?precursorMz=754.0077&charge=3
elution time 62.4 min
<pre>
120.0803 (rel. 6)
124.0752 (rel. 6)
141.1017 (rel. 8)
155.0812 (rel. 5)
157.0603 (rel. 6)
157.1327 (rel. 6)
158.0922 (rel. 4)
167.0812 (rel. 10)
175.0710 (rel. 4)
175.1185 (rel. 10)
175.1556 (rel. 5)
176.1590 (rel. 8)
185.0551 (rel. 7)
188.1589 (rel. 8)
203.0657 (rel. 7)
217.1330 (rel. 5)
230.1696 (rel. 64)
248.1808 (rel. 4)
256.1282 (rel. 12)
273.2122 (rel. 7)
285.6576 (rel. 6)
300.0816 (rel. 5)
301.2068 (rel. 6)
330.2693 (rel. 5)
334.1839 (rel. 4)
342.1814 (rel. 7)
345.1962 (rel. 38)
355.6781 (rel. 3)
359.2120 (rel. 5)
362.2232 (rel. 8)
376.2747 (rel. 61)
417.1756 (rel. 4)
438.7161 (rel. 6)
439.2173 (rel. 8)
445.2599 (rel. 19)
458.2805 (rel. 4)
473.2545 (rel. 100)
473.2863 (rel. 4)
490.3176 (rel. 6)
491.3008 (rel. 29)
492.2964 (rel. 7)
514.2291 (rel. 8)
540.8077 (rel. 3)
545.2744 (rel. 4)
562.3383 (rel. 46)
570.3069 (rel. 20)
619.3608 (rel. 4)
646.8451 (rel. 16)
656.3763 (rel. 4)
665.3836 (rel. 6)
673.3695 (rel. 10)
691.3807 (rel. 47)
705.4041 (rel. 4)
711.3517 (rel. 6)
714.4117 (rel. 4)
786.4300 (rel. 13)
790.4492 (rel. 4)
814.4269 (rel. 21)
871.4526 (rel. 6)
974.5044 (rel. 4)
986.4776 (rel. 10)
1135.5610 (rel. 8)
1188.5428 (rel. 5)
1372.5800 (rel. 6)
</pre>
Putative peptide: [TMT6plex]-DQPPFGDSDDS[Phospho]VEADK[TMT6plex]
ID confidence: medium, 75%
Not ruled out: [TMT6plex]-DQPPFGDS[Phospho]DDSVEADK[TMT6plex], very low, 25%
From protein: Mediator of DNA damage checkpoint protein 1 (MDC1, Q14676)
Protein positions: 488-503
Precursor neutral mass: 2259.001 Da
Peak identities for the leading candidate: immonium F = 120.0803, int. DS-CO = 175.0710, int. DS-H2O = 185.0551, int. DS = 203.0657, whole tag = 230.1696, int. PPF = 342.1814, b1 = 345.1962, y1 = 376.2747, int. PFGD = 417.1756, a2 = 445.2599, b2 = 473.2545, y2-H2O = 473.2863, y2 = 491.3008, int. PPFGD = 514.2291, y3 = 562.3383, b3 = 570.3069, y4-H2O = 673.3695, y4 = 691.3807, a5 = 786.4300, y5 = 790.4492, b5 = 814.4269, b6 = 871.4526, y7-H3PO4 = 974.5044, b7 = 986.4776, b9 = 1188.5428, b11-H3PO4 = 1372.5800

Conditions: Organism: Homo sapiens. Sample conditions: material: biliary tract cancer cells; strain: KKU-100; time: 30 min; extract: Fe(III)-IMAC phosphopeptide enrichment. The peptides result from digestion with trypsin. Tandem mass spectra were obtained on Q Exactive.